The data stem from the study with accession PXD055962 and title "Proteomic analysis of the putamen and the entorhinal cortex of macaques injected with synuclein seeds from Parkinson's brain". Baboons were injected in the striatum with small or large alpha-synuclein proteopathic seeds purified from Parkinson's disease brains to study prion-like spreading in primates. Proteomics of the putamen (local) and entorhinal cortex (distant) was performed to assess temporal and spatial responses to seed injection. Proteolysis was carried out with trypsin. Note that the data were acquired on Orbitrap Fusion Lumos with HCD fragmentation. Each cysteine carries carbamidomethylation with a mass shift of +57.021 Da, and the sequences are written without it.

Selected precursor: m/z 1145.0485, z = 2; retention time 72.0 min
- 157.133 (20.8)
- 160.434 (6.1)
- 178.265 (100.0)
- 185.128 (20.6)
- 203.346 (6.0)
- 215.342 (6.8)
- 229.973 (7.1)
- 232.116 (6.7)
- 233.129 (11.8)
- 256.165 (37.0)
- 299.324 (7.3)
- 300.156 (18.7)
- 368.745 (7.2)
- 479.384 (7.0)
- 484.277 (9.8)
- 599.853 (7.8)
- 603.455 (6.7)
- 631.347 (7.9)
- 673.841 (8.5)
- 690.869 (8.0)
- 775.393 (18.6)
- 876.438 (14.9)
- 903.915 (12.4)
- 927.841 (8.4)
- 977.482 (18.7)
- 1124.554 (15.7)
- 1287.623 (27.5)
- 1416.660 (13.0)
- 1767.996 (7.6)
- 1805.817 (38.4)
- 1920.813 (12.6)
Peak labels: y6 = 631.347 | y8 +GS = 775.393 | y9 +T = 876.438 | y10 +T = 977.482 | y11 +F = 1124.554 | y12 +Y = 1287.623 | y13 +E = 1416.660 | y16 +PYE = 1805.817 | b2 +AL = 185.128 | b3 +A = 256.165 | b5 +LD = 484.277 | a2 = 157.133 | int(ALD) = 300.156
Proposed sequence: ALALDPYEEYFTTGSAEGNIK [firm]
Molecular formula: C103H153N23O36; Cleavages seen: 10 of 20